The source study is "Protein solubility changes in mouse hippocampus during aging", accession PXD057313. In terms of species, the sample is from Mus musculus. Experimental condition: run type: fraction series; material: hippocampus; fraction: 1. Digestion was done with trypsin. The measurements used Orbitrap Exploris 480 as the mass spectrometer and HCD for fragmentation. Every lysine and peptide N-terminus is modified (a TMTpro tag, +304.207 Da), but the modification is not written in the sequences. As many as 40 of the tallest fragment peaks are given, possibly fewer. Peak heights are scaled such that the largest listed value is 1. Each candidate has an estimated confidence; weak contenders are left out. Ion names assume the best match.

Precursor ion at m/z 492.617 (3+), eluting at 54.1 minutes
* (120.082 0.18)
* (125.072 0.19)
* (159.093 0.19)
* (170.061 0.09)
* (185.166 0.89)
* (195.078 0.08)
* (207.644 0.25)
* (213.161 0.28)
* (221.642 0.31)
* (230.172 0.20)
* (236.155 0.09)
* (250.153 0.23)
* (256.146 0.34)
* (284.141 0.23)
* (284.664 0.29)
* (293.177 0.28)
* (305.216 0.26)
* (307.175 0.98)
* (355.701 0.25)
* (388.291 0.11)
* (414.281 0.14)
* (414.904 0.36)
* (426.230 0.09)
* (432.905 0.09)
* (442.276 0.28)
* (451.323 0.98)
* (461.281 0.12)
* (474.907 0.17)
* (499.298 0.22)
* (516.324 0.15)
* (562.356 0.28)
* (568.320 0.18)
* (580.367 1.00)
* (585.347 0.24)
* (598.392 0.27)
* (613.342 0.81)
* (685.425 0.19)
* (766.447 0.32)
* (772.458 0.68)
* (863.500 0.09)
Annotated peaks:
y1+	451.323
y2+	580.367
y3+	766.447
y4+	863.500
b1+	442.276
b1++	221.642
b2+	499.298
b2++	250.153
b3+	613.342
b3++	307.175
b4++	355.701
y2-H2O+	562.356
a1+	414.281
a3+	585.347
internal-PW-CO	256.146
internal-PW	284.141
W immonium	159.093
whole tag	305.216
Rank 1: HGNPWEK
Confidence: near certain, 99%
Modifications: only the fixed ones; Molecular formula: C55[13C]14H104N14[15N]4O17; Monoisotopic mass: 1474.8178 Da; Bonds covered: 6 of 6; Protein match: Glycogen phosphorylase, liver form (Pygl, Q9ET01); Protein's organism: Mus musculus; Precursor neutral mass: 1474.829 Da